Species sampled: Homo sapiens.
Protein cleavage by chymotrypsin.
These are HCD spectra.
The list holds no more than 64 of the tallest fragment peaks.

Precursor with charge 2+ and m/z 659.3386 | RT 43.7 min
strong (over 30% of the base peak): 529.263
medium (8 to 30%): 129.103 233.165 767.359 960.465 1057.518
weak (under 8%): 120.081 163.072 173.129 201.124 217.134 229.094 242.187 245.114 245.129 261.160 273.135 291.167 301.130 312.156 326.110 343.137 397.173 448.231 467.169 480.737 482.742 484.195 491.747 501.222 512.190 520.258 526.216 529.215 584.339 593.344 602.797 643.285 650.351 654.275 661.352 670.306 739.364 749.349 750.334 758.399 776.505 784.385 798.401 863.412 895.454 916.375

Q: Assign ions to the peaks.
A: y2 at 163.072 | y3 at 291.167 | y6 at 661.352 | y8 at 863.412 | y9 at 960.465 | y9++ at 480.737 | y10 at 1057.518 | y10++ at 529.263 | y11++ at 602.797 | b2 at 261.160 | y10-H2O++ at 520.258 | a2 at 233.165 | internal FP-CO at 217.134 | internal LK at 242.187 | internal FP at 245.129 | internal PPSD at 397.173 | internal PPSDE at 526.216 | internal PPSDEQ at 654.275 | internal PSDEQL at 670.306 | Imm-F at 120.081

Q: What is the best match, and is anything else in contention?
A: IFPPSDEQLKSG
Estimated probability: 0.99